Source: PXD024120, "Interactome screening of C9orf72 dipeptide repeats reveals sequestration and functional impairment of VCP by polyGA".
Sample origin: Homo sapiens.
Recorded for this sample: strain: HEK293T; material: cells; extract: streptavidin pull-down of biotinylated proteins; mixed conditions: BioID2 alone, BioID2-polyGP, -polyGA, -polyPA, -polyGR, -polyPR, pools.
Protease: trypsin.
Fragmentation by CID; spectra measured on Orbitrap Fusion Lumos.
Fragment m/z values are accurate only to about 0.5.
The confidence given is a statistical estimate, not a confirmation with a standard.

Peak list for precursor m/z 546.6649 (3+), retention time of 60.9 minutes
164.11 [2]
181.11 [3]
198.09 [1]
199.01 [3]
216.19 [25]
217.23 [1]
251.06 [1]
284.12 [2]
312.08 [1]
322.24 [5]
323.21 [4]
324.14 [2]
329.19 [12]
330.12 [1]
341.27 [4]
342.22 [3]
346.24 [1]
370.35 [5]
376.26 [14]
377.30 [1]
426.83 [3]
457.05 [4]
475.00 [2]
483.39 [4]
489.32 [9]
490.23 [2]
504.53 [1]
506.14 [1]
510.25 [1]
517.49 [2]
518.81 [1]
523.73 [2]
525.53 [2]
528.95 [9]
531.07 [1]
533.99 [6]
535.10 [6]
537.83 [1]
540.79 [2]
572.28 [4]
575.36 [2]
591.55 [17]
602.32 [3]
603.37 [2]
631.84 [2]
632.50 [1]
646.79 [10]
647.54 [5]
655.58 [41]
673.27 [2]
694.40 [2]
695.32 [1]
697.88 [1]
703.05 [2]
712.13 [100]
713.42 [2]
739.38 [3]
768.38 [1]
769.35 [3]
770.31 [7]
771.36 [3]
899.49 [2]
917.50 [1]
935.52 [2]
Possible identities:
- SQLQDTLIHLIK[+229.1629]	0.99
Formula: C71[13C]4H129N18[15N]O21
Intensity explained: 74%
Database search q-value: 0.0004
Source protein: mRNA-decapping enzyme 1A (DCP1A, Q9NPI6)
Protein positions: 545-556
Species: Homo sapiens
Observed mass: 1636.973 Da
Assignments: 376.26 is y1, 489.32 is y2, 602.32 is y3, 739.38 is y4, 370.35 is y4^2+, 426.83 is y5^2+, 483.39 is y6^2+, 533.99 is y7^2+, 591.55 is y8^2+, 655.58 is y9^2+, 712.13 is y10^2+, 216.19 is b2, 329.19 is b3, 572.28 is b5, 673.27 is b6, 899.49 is b8, 575.36 is b10^2+, 703.05 is y10-18^2+, 199.01 is b2-17, 769.35 is b7-17, 646.79 is y9-17^2+ or y9-18^2+, 377.30 is y1 iso1, 490.23 is y2 iso1, 603.37 is y3 iso1